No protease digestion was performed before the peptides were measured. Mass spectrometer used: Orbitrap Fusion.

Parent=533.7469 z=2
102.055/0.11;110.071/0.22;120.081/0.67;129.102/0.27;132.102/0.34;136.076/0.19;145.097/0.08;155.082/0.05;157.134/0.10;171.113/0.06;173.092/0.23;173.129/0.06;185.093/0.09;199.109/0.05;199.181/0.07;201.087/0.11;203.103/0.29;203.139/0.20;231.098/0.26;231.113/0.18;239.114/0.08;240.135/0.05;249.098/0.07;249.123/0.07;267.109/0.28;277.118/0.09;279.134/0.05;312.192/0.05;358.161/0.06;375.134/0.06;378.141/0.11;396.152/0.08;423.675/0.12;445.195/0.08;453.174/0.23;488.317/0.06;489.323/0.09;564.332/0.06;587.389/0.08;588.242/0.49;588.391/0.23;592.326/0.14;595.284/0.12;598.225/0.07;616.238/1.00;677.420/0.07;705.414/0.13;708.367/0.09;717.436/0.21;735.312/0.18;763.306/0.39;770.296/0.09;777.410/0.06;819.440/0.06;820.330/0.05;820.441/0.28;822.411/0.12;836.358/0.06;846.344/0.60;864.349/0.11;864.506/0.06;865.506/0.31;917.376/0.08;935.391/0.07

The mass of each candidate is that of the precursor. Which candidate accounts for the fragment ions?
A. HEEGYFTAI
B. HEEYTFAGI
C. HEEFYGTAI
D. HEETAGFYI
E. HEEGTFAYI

Best fit: A
Matched ions (b and y): 9 for A, 4 for B, 7 for C, 5 for D and 5 for E.

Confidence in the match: very strong
Explained peaks: [(102.06, "E immonium"), (110.07, "H immonium"), (120.08, "F immonium"), (132.10, "y1"), (136.08, "Y immonium"), (145.10, "int(TA-CO)"), (155.08, "int(TA-H2O)"), (173.09, "int(TA)"), (203.14, "y2"), (231.11, "int(FT-H2O)"), (239.11, "a2"), (249.10, "b2-H2O"), (249.12, "int(FT)"), (267.11, "b2"), (378.14, "b3-H2O"), (396.15, "b3"), (423.68, "b7-H2O 2+"), (453.17, "b4"), (588.24, "a5"), (598.23, "b5-H2O"), (616.24, "b5"), (735.31, "a6"), (763.31, "b6"), (836.36, "a7"), (846.34, "b7-H2O"), (864.35, "b7"), (917.38, "b8-H2O"), (935.39, "b8")]